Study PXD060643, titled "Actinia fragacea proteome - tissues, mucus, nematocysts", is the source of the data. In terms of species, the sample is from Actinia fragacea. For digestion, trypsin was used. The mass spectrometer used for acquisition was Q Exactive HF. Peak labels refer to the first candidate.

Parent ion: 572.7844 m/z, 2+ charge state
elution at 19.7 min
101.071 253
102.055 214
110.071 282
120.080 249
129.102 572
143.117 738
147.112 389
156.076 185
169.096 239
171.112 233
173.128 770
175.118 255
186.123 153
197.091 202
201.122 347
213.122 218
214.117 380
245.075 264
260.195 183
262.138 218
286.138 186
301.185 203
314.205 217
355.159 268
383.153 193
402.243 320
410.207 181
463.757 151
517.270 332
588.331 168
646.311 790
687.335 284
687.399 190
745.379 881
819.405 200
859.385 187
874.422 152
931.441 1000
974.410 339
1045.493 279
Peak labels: y1 = 175.118, y3 = 402.243, y4 = 517.270, y5 = 646.311, y6 = 745.379, y7 = 874.422, y8 = 931.441, y9 = 1045.493, b2 = 214.117, b2-NH3 = 197.091, b4-NH3 = 383.153, a2 = 186.123, internal GEV = 286.138, immonium E = 102.055
Sequence: VNGEVEDNLR
Estimated confidence: 0.99
Not ruled out: none found
Theoretical neutral mass: 1143.5520 Da
Precursor mass error: +1.9 ppm
Intensity explained: 41%
Cleavages seen: 8 of 9
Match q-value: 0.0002
Cleavage: one end was not made by the enzyme